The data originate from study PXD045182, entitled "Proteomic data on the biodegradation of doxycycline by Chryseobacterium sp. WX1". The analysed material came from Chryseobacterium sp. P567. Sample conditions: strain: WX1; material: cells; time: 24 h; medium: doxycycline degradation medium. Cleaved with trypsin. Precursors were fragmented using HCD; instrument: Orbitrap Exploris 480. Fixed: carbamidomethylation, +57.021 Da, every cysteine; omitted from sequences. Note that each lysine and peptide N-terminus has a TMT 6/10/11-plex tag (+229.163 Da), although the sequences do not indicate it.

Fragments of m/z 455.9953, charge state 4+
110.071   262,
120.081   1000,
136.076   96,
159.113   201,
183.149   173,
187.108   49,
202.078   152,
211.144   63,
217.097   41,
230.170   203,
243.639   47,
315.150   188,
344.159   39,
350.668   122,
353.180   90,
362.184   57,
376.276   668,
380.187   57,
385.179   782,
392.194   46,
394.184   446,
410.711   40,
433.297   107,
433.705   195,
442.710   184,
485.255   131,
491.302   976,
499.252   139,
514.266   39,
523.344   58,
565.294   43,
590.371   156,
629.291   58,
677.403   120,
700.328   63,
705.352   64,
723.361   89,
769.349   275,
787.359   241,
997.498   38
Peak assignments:
m/z 376.276: y1 +K
m/z 491.302: y2 +D
m/z 590.371: y3 +V
m/z 677.403: y4 +S
m/z 514.266: b2 +M(+15.99)H
m/z 629.291: b3 +D
m/z 315.150: b3^2+
m/z 700.328: b4 +A
m/z 350.668: b4^2+
m/z 787.359: b5 +S
m/z 394.184: b5^2+
m/z 442.710: b6^2+ +P
m/z 997.498: b7 +L
m/z 499.252: b7^2+
m/z 565.294: b3-CH4SO
m/z 723.361: b5-CH4SO
m/z 769.349: b5-H2O
m/z 385.179: b5-H2O^2+
m/z 433.705: b6-H2O^2+
m/z 159.113: internal SV-CO
m/z 183.149: internal PL-CO
m/z 187.108: internal SV
m/z 211.144: internal PL
m/z 110.071: imm. H
m/z 120.081: imm. F
m/z 230.170: whole tag
Best hit: M(+15.99)HDASPLFSVDK (confidence 99%)
Elemental formula: C75[13C]8H131N17[15N]2O24S
Theoretical neutral mass: 1819.9544 Da
Share of listed intensity explained: 87%
Bonds covered: 10 of 11
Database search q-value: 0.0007
Source protein: S9 family peptidase (EU348_11230, A0A411DMX8)
Neutral mass: 1819.952 Da
Order not fixed by the main ion series: M1-H2